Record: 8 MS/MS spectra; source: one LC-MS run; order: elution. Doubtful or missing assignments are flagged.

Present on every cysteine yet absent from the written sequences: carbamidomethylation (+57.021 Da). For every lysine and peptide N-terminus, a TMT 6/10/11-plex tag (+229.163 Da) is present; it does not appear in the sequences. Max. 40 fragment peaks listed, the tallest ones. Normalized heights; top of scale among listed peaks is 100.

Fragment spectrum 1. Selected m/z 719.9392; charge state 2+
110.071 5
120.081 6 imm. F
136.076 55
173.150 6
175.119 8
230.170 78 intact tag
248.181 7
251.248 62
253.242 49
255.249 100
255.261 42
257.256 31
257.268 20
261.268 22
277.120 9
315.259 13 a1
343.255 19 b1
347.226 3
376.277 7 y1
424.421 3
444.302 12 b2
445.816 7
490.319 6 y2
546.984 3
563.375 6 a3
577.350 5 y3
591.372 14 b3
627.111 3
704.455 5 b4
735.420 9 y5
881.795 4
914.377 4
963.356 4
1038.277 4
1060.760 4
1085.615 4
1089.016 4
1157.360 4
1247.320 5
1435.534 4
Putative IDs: {"LTFLSASNK": "95%"}

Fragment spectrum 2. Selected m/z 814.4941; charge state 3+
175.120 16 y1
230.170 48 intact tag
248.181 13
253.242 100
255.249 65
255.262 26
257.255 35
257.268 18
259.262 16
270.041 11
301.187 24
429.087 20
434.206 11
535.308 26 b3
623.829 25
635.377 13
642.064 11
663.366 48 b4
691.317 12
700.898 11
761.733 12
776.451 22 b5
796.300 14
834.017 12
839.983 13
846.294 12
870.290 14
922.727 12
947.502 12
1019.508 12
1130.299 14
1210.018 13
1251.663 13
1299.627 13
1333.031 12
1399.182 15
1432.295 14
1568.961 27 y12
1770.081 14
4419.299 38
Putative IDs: {"AYAQLPPNSLALSKQLIR": "90%"}

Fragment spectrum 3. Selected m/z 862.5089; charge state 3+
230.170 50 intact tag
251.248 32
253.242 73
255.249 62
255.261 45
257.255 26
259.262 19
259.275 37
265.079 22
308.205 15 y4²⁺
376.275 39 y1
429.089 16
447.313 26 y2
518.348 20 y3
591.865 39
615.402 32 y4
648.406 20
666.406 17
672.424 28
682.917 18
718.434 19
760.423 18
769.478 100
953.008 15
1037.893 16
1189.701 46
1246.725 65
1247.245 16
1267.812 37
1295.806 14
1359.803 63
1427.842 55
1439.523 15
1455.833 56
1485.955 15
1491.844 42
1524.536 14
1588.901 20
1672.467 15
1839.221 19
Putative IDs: {"NQPEVKITSEVLSSPAAK": "75%", "another sequence or form": "25%"}

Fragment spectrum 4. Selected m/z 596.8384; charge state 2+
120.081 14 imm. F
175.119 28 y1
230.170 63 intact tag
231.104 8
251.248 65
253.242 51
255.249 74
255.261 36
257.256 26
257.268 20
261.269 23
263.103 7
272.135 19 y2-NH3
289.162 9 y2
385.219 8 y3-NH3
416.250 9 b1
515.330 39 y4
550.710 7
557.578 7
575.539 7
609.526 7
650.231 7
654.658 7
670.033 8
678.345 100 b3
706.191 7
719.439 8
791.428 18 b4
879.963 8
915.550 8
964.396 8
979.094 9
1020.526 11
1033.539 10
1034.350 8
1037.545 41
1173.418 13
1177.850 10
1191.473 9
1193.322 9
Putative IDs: {"WFDLLNR": "75%", "another sequence or form": "25%"}

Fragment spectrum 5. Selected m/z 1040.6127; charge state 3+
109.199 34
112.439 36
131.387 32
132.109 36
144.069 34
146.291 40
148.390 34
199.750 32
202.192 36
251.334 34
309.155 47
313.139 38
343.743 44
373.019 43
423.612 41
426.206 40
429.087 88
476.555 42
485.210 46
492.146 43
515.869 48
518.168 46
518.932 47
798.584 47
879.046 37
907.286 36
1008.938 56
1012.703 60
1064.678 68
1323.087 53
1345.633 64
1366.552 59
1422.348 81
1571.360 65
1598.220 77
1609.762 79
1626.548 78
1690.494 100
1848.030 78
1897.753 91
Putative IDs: no peptide assigned

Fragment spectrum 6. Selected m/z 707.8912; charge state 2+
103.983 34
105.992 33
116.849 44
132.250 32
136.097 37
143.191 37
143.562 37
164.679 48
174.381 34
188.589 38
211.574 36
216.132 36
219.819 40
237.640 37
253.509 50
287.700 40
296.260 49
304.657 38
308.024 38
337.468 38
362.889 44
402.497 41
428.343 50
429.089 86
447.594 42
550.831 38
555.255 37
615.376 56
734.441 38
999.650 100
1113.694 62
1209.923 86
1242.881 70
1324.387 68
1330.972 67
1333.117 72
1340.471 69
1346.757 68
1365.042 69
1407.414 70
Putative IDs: unknown

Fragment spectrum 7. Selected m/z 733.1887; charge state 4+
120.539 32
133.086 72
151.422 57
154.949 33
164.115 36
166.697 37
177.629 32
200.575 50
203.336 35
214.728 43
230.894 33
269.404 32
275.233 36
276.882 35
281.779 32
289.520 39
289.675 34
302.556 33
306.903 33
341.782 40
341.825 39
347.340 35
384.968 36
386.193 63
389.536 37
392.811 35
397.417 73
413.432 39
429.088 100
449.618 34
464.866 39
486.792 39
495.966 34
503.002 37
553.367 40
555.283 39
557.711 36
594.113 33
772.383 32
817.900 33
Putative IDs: no peptide assigned

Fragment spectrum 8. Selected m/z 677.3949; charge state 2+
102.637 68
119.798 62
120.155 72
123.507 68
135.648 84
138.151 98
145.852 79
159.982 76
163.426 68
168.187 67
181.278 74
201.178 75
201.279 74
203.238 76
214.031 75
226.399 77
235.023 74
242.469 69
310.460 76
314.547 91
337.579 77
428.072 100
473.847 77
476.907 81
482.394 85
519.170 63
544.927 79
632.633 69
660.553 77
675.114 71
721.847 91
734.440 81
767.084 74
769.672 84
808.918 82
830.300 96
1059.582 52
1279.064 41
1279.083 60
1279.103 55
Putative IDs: no confident match

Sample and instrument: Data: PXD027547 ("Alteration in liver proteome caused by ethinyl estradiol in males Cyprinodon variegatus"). The origin of the sample is Cyprinodon variegatus. Experimental condition: run type: fraction series; material: liver; sex: male; TMT mix: 5 ethinyl estradiol 100 ng/L pools and 5 solvent control (DMSO) pools; time: 7 days exposure. Digest: trypsin. MS/MS acquired on LTQ Orbitrap Elite.